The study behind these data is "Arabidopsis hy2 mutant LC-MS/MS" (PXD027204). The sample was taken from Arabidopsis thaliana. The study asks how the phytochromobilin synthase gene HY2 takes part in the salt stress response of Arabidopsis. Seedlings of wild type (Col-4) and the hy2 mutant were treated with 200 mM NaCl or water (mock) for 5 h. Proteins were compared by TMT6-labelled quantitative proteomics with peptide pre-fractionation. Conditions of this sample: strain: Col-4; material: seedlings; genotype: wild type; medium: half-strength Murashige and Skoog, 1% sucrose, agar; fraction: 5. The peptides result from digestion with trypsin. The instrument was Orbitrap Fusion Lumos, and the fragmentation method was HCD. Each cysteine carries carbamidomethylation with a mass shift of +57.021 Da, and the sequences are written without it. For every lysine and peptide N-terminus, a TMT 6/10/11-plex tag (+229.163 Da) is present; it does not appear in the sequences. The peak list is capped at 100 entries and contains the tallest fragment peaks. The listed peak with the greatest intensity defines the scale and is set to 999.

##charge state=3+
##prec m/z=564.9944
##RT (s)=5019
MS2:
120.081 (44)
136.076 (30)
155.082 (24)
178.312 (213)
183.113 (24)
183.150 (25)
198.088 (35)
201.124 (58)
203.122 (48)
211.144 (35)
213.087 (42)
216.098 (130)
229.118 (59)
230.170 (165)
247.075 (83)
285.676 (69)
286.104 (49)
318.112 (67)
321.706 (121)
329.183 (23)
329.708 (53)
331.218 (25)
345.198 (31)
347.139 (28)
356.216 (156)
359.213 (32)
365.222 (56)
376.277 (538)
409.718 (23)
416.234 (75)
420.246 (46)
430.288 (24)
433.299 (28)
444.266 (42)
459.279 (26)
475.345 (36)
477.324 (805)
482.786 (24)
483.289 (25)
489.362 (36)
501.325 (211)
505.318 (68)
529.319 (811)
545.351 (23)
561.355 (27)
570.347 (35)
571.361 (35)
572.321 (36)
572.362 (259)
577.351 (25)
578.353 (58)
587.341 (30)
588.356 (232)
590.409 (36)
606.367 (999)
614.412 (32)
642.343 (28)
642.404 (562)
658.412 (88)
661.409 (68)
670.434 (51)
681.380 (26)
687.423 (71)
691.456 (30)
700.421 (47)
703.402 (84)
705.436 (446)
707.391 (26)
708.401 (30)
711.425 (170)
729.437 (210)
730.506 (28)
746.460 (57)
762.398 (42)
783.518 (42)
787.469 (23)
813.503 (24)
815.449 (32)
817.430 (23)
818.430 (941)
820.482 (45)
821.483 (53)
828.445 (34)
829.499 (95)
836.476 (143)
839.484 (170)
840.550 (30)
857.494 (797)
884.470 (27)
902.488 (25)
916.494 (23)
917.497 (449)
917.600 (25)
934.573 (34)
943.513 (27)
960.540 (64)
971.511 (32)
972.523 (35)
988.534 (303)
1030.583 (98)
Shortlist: {"EGIISQMVETK": "99%"}
Chemical formula: C68[13C]8H131N15[15N]2O23S
Precursor error: +4.7 ppm
Share of listed intensity explained: 61%
Cleavages seen: 10 of 10
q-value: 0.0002
Observed mass: 1691.961 Da
Peak labels: IS-H2O internal (183.113), SQ-H2O internal (198.088), IS internal (201.124), SQ internal (216.098), VE internal (229.118), whole tag (230.170), ISQ internal (329.183), a1 (331.218), SQM internal (347.139), b1 (359.213), y1 (376.277), b2 (416.234), y2 (477.324), a3 (501.325), b3 (529.319), y3-H2O (588.356), y3 (606.367), a4 (614.412), b4 (642.404), y4-H2O (687.423), y4 (705.436), b5-H2O (711.425), b5 (729.437), a6 (829.499), y5 (836.476), b6-H2O (839.484), b6 (857.494), a7 (960.540), b7-NH3 (971.511), b7-NH3 isotope (972.523), b7 (988.534)